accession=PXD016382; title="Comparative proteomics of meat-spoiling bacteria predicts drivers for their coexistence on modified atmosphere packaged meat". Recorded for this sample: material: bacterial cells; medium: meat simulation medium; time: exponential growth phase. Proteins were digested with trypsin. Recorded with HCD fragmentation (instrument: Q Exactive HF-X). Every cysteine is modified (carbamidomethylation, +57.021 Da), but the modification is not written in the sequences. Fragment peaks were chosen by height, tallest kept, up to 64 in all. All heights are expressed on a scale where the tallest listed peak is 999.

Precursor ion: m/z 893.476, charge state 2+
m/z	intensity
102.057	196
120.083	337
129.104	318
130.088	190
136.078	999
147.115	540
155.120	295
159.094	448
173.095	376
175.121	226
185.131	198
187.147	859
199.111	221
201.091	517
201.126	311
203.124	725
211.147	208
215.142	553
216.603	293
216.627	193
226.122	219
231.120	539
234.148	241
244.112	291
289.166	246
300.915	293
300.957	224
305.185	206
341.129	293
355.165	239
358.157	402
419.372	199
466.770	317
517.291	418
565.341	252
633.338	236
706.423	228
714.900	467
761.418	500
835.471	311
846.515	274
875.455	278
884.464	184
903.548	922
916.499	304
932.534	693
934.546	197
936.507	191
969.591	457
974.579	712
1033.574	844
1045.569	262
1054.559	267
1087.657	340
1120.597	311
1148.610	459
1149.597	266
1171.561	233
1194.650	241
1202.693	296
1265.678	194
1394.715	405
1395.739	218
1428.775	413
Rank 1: WGNPEDLAGPAIFLASK
Assignment confidence: confident
Alternative assignments: none found
Mods: none
Chemical formula: C83H124N20O24
Intensity explained: 33%
Bonds covered: 11 of 16
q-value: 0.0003
Organism: Carnobacterium divergens
Observed mass: 1784.937 Da
Identified fragments:
147.12: y1
234.15: y2
305.19: y3
565.34: y5
846.52: y8
903.55: y9
974.58: y10
1087.66: y11
1202.69: y12
1428.78: y14
714.90: y14^2+
244.11: b2
358.16: b3
129.10: y1-H2O
130.09: y1-NH3
341.13: b3-NH3
884.46: precursor-H2O^2+
226.12: int(AGP)
102.06: immonium E
120.08: immonium F
159.09: immonium W